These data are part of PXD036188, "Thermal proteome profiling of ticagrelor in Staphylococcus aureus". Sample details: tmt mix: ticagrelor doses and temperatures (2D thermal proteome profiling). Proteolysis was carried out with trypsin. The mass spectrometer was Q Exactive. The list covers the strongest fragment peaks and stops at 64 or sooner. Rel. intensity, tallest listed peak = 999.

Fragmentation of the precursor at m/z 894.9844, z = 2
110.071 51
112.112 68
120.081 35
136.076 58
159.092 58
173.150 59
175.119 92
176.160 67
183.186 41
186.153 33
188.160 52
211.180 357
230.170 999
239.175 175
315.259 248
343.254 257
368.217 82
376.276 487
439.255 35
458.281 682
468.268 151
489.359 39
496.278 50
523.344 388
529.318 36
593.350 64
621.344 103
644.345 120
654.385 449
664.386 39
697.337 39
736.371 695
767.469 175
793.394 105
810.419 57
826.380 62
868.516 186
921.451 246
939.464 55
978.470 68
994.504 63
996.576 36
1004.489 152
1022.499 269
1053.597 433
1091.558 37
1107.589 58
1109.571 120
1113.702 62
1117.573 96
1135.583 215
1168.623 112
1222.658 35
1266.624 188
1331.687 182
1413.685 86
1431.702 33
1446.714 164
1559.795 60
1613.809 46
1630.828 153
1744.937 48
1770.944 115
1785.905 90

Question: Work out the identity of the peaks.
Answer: whole tag (230.170) | b4 (736.371) | b2 (458.281) | y1 (376.276) | y3 (654.385) | y7 (1053.597) | y2 (523.344) | b7 (1022.499) | b1 (343.254) | a1 (315.259) | b6 (921.451) | b8 (1135.583) | b9 (1266.624) | y5 (868.516) | y9 (1331.687) | y4 (767.469) | y10 (1446.714) | b7-H2O (1004.489) | y8 (1168.623) | b5 (793.394) | b3 (621.344) | b8-H2O (1117.573) | b10 (1413.685) | a3 (593.350) | a7 (994.504) | Y immonium (136.076) | a8 (1107.589) | y6 (996.576) | F immonium (120.081)

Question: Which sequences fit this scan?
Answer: [+229.1629]-IDYDGQTIMFK[+229.1629] (0.99)

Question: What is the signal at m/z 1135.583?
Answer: The identity of the m/z 1135.583 peak is b8: the first 8 residues (IDYDGQTI), charge 1+.

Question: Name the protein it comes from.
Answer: YokE-like PH domain-containing protein (D7S40_08865, A0A641A8C6), residues 69 to 79; number of other genes with the same peptide: 9.

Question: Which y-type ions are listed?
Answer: y1, y2, y3, y4, y5, y6, y7, y8, y9 and y10.

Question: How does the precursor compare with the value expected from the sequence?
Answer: The calculated m/z comes out at 894.9840, for an error of +0.5 ppm.